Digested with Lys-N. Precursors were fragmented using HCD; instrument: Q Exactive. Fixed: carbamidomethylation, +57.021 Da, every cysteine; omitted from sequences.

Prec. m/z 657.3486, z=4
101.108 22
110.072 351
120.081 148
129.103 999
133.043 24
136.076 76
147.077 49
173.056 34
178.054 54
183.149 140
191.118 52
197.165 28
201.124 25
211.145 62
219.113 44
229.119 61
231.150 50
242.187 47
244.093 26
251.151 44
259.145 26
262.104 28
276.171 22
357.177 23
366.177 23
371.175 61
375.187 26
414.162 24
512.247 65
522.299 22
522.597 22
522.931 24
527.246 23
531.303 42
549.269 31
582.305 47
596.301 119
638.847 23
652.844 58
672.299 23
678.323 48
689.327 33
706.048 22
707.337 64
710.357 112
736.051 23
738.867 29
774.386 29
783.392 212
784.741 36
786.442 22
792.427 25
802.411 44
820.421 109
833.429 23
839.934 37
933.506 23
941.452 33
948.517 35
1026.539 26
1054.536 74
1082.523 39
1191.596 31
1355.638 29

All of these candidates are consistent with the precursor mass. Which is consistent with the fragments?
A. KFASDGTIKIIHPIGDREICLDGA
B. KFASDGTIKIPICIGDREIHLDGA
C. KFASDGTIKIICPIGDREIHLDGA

B
A count of matched b and y ions gives 13 for A, 17 for B and 15 for C.

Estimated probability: 99%
Marked peaks:
mz,ion
101.108,a1
110.072,imm H
120.081,imm F
133.043,imm C(cam)
147.077,y2
244.093,y3-H2O
259.145,b2-NH3
262.104,y3
276.171,b2
357.177,y4-H2O
366.177,HLD internal
371.175,PIC internal
375.187,y4
512.247,y5
522.299,b10-H2O++
522.597,y14+++
522.931,y14+++ isotope
531.303,b10++
549.269,b5
652.844,parent-H2O++++
678.323,y12++
689.327,b7-H2O
707.337,b7
774.386,y14-H2O++
783.392,y14++
792.427,a8
802.411,b8-H2O
820.421,b8
833.429,y23+++
839.934,y15++
948.517,b9
1082.523,y10
1355.638,y12